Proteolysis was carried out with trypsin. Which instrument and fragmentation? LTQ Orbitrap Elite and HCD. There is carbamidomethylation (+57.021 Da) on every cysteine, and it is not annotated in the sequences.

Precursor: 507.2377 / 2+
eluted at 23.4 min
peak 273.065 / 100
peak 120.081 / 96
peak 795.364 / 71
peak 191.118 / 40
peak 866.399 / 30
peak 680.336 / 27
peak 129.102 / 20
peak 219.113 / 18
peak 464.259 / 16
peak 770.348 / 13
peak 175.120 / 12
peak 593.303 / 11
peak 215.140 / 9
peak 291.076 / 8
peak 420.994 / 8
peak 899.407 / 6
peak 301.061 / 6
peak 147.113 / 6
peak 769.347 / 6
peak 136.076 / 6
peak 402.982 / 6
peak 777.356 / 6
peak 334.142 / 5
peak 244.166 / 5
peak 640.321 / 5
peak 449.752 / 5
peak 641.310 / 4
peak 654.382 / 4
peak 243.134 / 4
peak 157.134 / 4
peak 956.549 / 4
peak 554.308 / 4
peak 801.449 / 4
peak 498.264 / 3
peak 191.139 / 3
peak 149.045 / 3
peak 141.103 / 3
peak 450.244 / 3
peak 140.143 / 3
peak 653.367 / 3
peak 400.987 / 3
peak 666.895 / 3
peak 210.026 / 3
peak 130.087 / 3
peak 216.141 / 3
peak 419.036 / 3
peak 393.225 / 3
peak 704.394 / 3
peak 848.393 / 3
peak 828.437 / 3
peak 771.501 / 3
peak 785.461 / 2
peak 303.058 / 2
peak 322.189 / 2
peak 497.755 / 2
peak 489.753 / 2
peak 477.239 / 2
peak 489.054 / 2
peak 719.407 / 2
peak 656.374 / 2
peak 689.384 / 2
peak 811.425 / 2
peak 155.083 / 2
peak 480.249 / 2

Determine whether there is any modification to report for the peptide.
No, none to report.

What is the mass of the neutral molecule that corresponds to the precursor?
That works out to 1012.461 Da: (m/z − 1.00728) × 2.

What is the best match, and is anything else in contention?
FADSEAAFR 99%

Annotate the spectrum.
120.081 → imm(F)
175.120 → y(1)
191.118 → a(2)
219.113 → b(2)
322.189 → y(2)
334.142 → b(3)
393.225 → y(3)
464.259 → y(4)
593.303 → y(5)
680.336 → y(6)
777.356 → y(7)-H2O
795.364 → y(7)
848.393 → y(8)-H2O
866.399 → y(8)

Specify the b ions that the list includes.
b2 and b3.